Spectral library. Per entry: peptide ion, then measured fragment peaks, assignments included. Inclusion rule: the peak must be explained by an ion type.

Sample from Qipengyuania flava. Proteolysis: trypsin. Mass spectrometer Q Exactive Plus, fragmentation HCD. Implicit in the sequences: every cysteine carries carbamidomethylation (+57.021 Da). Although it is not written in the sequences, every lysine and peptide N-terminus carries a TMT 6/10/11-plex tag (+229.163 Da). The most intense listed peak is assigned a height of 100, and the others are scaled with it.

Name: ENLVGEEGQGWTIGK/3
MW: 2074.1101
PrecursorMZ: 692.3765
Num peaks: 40
101.071 7 imm Q
102.055 7 imm E
159.078 3 int(GE-CO)
159.091 39 imm W
169.061 3 int(GE-H2O)
186.087 8 int(GQ)
187.071 13 int(GE)
187.144 6 int(TI-CO)
215.138 2 int(TI)
216.114 2 int(GW-CO)
230.170 29 intact tag
243.110 6 int(GQG)
244.110 5 int(GW)
259.092 2 int(EE)
286.140 2 int(VGE)
297.118 2 int(EGQ-H2O)
315.129 2 int(EGQ)
316.114 3 int(GEE)
345.155 2 int(GWT)
359.213 4 b1
372.151 2 int(EGQG)
376.276 18 y1
433.296 100 y2
473.256 9 b2
546.378 42 y3
558.343 6 a3
586.339 26 b3
647.427 51 y4
657.411 2 a4
685.407 40 b4
742.425 12 b5
833.507 6 y5
871.467 22 b6
890.529 8 y6
972.524 2 a7
1000.509 16 b7
1057.523 10 b8
1157.606 2 a9
1185.598 10 b9
1242.620 16 b10
Chance of being right: 99%